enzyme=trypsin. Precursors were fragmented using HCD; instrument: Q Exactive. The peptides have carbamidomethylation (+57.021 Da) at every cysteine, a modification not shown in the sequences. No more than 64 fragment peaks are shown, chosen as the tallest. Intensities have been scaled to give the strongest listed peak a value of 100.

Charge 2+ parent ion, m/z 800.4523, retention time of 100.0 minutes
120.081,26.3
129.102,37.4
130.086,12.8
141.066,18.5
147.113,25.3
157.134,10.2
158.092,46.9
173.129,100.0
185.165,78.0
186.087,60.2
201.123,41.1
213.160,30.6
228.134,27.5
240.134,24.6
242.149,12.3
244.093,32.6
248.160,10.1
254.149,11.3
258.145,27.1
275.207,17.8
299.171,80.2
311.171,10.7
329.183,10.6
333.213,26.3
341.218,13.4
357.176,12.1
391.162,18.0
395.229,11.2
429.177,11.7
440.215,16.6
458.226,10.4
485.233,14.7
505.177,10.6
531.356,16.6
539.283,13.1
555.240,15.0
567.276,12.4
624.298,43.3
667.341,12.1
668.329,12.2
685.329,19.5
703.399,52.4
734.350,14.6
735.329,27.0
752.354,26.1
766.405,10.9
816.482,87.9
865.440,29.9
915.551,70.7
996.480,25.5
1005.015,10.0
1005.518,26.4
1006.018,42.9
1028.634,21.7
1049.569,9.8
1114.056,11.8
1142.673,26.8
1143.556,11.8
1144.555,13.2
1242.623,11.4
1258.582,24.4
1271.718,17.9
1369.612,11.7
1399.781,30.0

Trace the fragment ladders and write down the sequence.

From precursor m/z 800.4523 and charge 2+, the neutral mass comes to 1598.890 Da.

y-ion series, C-terminus onward, starting at 19.018 (water plus a proton):
y1 147.113: +128.095 = K
y3 333.213: +186.100 = a gap consistent with S + V
y5 531.356: +198.143 = tentatively V + V
y7 703.399: +172.043 = a gap consistent with D + G
y8 816.482: +113.083 = L/I
y9 915.551: +99.069 = V
y10 1028.634: +113.083 = L/I
y11 1142.673: +114.039 = N
y12 1271.718: +129.045 = E
y ion 1399.781: +128.063 = a gap consistent with Q, or A + G
Difference between MH+ and the last y ion: 200.12 = a gap consistent with L/I + S, or T + V

b ladder (N-terminus first), start = proton (1.007):
b2 201.123: +200.116 = a gap consistent with L/I + S, or T + V
b3 258.145: +57.022 = G
b4 329.183: +71.038 = A
b5 458.226: +129.043 = E

Together the steps give <200.116>GAENLVL<172.043><198.143><186.100>K, with each open stretch written as its mass. Each L may be isoleucine.

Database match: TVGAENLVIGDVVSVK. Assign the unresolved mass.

Gap 200.116 -> TV (200.116)
Gap 172.043 -> GD (172.048)
Gap 198.143 -> VV (198.137)
Gap 186.100 -> SV (186.100)
Its calculated mass is 1598.888 Da, and the precursor gives 1598.890.

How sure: high, 99%
Fragment annotation:
m/z 129.10: y1-H2O+
m/z 130.09: y1-NH3+
m/z 147.11: y1+
m/z 173.13: a2+
m/z 185.17: LV-CO internal
m/z 201.12: b2+
m/z 213.16: LV internal
m/z 228.13: NL internal
m/z 240.13: b3-H2O+
m/z 244.09: EN internal
m/z 258.15: b3+
m/z 311.17: b4-H2O+
m/z 329.18: b4+
m/z 333.21: y3+
m/z 357.18: ENL internal
m/z 440.22: b5-H2O+
m/z 458.23: b5+
m/z 531.36: y5+
m/z 555.24: b6-NH3+
m/z 667.34: b7-H2O+
m/z 668.33: b7-NH3+
m/z 703.40: y7+
m/z 766.41: b8-H2O+
m/z 816.48: y8+
m/z 915.55: y9+
m/z 1028.63: y10+
m/z 1142.67: y11+
m/z 1271.72: y12+
m/z 1399.78: y14+